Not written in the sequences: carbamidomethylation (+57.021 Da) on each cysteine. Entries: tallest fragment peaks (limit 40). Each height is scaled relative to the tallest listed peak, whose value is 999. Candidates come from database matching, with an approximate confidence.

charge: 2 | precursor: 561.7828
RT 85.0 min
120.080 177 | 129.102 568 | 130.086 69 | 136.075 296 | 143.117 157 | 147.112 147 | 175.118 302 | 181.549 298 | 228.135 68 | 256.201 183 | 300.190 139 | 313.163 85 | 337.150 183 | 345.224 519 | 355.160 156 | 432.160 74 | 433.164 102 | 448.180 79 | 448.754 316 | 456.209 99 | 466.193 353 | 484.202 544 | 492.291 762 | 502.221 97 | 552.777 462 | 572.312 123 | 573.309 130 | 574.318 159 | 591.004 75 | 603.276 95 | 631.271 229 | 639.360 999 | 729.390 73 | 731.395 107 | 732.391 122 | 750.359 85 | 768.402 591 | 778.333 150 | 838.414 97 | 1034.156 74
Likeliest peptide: (-17.03)-QDKEFFGLR - 99%
Chemical formula: C52H75N13O15
Calculated mass: 1121.5506 Da
Cleavages seen: 6 of 8
Protein: E3 ubiquitin-protein ligase RNF213 (Rnf213, E9Q555)
Position in protein: 2907-2915
Protein's organism: Mus musculus
Measured neutral mass: 1121.551 Da
Order taken from the database: Q1-D2, G7-L8
Annotated peaks:
120.080	Imm-F
175.118	y1
337.150	b3-H2O
345.224	y3
355.160	b3
448.754	y7++
456.209	a4
466.193	b4-H2O
484.202	b4
492.291	y4
552.777	precursor-H2O++
603.276	a5
631.271	b5
639.360	y5
768.402	y6
778.333	b6

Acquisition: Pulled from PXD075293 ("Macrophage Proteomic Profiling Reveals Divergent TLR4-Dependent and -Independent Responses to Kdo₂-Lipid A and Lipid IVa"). Source organism: Mus musculus. Conditions of this sample: strain: immortalized bone-marrow-derived macrophages (iBMDM); material: cells; genotype: wild type; treatment: Pam3CSK4 priming then transfected Kdo2-lipid A (double stimulation); time: 6 h priming then 24 h transfection. Proteins were cut into peptides with trypsin. Fragment spectra were generated by HCD and measured on LTQ Orbitrap Elite.